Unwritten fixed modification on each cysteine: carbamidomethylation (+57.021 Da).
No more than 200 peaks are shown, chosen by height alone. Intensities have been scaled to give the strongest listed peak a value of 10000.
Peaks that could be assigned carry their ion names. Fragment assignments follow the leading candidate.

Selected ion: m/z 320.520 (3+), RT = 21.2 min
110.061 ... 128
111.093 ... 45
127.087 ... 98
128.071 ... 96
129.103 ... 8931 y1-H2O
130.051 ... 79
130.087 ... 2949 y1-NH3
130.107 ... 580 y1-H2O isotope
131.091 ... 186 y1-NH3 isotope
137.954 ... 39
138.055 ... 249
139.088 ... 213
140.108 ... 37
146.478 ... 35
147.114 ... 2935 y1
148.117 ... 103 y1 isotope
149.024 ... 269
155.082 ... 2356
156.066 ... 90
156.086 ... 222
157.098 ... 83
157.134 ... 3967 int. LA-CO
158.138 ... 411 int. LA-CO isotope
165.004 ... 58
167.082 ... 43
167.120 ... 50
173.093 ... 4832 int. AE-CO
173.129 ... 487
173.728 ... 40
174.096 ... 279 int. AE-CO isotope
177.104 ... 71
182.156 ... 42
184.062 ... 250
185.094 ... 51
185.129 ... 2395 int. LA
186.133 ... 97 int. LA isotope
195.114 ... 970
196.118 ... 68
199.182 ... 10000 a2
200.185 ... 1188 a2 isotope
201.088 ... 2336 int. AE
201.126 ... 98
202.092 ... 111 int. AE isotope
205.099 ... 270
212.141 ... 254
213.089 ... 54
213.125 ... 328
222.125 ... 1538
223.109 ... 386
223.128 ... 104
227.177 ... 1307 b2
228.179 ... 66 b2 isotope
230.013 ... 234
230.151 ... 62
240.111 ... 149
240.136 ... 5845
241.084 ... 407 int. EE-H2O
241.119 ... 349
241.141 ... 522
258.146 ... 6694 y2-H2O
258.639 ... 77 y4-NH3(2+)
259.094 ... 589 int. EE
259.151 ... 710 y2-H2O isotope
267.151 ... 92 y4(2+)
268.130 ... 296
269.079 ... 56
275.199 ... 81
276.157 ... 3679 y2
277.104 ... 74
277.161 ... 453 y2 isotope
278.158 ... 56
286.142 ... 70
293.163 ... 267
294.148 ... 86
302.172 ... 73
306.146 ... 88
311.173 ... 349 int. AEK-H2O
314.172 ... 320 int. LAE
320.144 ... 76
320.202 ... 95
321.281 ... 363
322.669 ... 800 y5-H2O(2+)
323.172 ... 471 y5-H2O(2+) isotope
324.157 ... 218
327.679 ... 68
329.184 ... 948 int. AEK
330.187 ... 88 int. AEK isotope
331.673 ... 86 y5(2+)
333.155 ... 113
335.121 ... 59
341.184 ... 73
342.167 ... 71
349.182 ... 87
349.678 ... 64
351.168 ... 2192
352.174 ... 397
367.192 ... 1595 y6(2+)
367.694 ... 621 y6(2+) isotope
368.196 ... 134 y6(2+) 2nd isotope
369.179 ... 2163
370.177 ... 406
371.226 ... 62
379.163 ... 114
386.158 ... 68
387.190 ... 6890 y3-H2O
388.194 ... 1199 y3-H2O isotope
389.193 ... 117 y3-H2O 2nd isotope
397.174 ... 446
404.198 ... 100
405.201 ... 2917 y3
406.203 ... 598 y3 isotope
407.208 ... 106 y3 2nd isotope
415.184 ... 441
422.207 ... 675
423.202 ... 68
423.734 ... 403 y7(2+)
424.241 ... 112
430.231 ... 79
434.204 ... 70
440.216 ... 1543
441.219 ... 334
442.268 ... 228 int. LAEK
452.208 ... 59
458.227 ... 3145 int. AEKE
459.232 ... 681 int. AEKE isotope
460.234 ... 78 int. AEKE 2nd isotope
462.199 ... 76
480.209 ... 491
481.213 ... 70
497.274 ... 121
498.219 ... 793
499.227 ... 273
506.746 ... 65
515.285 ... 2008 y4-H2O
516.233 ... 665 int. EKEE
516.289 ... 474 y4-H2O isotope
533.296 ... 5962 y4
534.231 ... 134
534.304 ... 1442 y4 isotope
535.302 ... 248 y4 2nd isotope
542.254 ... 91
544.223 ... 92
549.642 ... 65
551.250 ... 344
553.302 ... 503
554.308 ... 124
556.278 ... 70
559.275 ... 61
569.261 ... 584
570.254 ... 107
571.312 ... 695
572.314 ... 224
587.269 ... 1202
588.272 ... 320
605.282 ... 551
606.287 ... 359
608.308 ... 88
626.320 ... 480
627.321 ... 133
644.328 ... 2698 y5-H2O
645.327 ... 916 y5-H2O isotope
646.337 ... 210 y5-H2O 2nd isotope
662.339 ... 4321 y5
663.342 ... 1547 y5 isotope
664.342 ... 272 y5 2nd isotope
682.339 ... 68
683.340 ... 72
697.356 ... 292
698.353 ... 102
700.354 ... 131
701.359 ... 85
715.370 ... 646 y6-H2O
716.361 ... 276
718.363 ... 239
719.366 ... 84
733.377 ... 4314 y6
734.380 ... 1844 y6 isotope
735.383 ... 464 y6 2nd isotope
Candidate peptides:
- LLAEKEEK, probability 99%
Molecular formula: C42H74N10O15
Theoretical neutral mass: 958.5335 Da
Protein match: Spindle assembly abnormal protein 6 homolog (SASS6, Q6UVJ0)
Organism: Homo sapiens
Order not fixed by the main ion series: none

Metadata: Biological source: Homo sapiens. Proteins were subjected to digestion with trypsin. Fragmentation used: HCD.